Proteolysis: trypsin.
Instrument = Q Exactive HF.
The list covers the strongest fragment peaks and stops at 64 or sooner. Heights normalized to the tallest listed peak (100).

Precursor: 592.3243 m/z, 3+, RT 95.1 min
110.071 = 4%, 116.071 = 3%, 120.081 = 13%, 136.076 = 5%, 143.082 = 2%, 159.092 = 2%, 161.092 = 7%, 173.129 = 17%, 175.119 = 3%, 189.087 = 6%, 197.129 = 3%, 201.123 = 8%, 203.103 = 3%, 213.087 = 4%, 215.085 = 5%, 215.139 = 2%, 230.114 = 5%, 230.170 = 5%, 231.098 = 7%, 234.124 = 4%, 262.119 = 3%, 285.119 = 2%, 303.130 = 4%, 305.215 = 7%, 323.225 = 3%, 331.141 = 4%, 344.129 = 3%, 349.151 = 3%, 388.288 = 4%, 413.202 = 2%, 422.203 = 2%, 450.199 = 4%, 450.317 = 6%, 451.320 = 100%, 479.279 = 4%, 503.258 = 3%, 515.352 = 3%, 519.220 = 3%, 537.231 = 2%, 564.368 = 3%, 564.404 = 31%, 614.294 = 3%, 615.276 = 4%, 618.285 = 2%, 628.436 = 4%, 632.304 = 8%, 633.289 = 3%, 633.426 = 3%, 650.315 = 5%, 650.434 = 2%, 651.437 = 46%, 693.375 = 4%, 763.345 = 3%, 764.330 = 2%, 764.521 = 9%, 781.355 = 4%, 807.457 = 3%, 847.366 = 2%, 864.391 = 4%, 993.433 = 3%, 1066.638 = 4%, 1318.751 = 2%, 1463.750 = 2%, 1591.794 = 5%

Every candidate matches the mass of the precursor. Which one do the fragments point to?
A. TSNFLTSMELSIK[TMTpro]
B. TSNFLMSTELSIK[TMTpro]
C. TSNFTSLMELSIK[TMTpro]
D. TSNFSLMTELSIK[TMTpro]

D fits best. The matched b and y ions number 7 for A, 8 for B, 7 for C and 10 for D.

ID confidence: secure
Ions assigned: 451.320 -> y1, 651.437 -> y3, 564.404 -> y2, 173.129 -> internal-SL-28, 120.081 -> Imm-F, 764.521 -> y4, 632.304 -> b6-18, 201.123 -> internal-SL, 161.092 -> a2, 231.098 -> internal-TE, 305.215 -> whole tag, 189.087 -> b2, 650.315 -> b6, 213.087 -> internal-TE-18, 303.130 -> b3, 331.141 -> internal-SNF-18, 864.391 -> b8-18, 450.199 -> b4, 234.124 -> internal-NF-28, 781.355 -> b7, 262.119 -> internal-NF, 993.433 -> b9-18, 763.345 -> b7-18, 203.103 -> internal-TE-28, 633.426 -> y3-18, 349.151 -> internal-SNF, 519.220 -> b5-18, 633.289 -> b6-17, 764.330 -> b7-17, 422.203 -> a4, 537.231 -> b5, 285.119 -> b3-18